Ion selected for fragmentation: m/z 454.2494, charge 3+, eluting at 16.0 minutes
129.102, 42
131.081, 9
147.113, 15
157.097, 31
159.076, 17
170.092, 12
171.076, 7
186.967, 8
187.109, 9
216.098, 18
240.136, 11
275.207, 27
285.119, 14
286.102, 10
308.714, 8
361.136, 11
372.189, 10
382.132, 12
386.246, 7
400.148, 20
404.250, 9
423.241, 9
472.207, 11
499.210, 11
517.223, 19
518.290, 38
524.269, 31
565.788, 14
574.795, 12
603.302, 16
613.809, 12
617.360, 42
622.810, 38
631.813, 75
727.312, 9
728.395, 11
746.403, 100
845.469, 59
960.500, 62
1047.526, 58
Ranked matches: {"LVTSDP(ox)EINTKK": 0.70}
Measured neutral mass: 1359.726 Da
Identified fragments: 129.10 -> y1-18 | 147.11 -> y1 | 275.21 -> y2 | 423.24 -> y7^2 | 524.27 -> y9^2 | 565.79 -> y10-18^2 | 574.80 -> y10^2 | 845.47 -> y7 | 960.50 -> y8 | 1047.53 -> y9

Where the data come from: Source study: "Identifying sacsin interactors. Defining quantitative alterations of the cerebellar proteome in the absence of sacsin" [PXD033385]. Species listed for the study: Homo sapiens and Mus musculus. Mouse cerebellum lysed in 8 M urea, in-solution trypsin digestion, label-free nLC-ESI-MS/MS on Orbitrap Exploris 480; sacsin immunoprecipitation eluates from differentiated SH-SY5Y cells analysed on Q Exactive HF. Experimental condition: strain: C57BL/6; material: cerebellum; genotype: wild type; extract: whole tissue lysate (8 M urea); method: Orbitrap Exploris 480. Digestion: trypsin. Fragmentation = HCD.